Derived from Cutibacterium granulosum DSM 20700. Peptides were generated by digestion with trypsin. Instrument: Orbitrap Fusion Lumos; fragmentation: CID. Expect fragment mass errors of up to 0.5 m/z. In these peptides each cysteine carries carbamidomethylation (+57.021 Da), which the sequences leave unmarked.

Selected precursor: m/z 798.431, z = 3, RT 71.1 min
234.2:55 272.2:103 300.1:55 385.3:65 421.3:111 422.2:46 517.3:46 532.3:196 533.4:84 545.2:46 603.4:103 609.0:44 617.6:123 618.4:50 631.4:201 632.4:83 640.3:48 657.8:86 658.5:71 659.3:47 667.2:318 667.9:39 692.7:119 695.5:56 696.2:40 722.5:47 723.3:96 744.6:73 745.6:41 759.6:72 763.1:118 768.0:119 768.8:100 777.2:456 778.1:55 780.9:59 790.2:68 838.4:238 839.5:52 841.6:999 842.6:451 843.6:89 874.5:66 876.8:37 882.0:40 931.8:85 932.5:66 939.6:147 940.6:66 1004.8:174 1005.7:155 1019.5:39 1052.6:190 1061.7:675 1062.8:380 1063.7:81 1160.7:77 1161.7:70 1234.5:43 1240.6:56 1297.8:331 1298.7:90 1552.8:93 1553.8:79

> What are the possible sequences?
GGEITWHGPGQLVGYPIVFLPR
Conf.: 99%

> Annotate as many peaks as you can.
y7+ = 841.6; y9+ = 1061.7; b15++ = 777.2; y7+ 13C = 842.6; y9+ 13C = 1062.8; b13++ = 667.2; b8+ = 838.4; y5+ = 631.4; y4+ = 532.3; b20-H2O++ = 1052.6; y8+ or b19++ = 1004.8; b12++ = 617.6; b15-H2O++ = 768.0; y7++ = 421.3; y2+ = 272.2; b15+ = 1552.8; b13-H2O++ = 657.8; b18++ = 931.8; y4+ 13C = 533.4; y5+ 13C = 632.4; b15+ 13C = 1553.8; y10+ = 1160.7; y6+ = 744.6; y10+ 13C = 1161.7; y3+ = 385.3; b14++ = 695.5; b8+ 13C = 839.5; y6+ 13C = 745.6; b17++ = 882.0

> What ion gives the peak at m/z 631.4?
You are looking at y5+ at m/z 631.4, which corresponds to the last 5 residues (VFLPR), charge 1+.